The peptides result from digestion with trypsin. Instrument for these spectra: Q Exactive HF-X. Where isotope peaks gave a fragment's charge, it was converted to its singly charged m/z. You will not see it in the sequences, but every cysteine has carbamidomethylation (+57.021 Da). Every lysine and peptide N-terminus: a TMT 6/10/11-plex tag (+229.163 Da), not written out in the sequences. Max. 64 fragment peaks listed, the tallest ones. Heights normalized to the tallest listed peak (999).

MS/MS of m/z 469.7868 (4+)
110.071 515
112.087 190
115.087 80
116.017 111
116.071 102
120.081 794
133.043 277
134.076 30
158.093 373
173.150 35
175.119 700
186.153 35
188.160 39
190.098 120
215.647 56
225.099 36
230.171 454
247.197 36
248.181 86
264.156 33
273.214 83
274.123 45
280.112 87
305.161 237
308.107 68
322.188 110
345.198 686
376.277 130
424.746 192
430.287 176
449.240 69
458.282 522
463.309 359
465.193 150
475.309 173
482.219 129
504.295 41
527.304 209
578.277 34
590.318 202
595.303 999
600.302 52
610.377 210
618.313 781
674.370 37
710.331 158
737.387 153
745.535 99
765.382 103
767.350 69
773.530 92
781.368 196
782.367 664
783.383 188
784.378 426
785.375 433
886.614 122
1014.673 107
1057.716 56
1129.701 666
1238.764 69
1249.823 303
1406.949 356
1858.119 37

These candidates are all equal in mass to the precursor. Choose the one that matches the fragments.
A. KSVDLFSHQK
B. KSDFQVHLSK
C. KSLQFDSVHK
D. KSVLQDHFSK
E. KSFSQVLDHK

Candidate D.

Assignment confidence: 0.99
Peak annotations: 120.08: imm F, 1129.70: b6, 110.07: imm H, 230.17: cleaved tag, 463.31: y2, 610.38: y3, 376.28: y1, 886.61: b4, 1014.67: b5, 745.54: a3, 773.53: b3